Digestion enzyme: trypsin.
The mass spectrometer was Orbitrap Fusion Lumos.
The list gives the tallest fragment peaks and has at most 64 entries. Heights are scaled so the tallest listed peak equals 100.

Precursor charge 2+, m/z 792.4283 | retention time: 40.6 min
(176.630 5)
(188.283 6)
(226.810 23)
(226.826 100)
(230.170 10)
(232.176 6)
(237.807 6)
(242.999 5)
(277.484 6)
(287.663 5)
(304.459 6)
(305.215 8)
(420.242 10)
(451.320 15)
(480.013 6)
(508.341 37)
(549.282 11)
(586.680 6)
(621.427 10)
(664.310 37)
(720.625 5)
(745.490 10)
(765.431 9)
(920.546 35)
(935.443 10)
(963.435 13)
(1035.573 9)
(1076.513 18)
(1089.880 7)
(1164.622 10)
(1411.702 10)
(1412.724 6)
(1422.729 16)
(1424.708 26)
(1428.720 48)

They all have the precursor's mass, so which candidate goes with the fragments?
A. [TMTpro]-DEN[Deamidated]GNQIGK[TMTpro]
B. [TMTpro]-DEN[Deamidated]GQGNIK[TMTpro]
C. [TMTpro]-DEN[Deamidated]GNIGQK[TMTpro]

A ([TMTpro]-DEN[Deamidated]GNQIGK[TMTpro]). Series b and y, matched ions: 11 for A, 7 for B and 7 for C.

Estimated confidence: very strong, 99%
Fragment ions:
- tag ion, 305.215
- b1, 420.242
- y1, 451.320
- y2, 508.341
- b2, 549.282
- y3, 621.427
- b3, 664.310
- y6, 920.546
- a6, 935.443
- b6, 963.435
- y7, 1035.573
- b7, 1076.513
- y8, 1164.622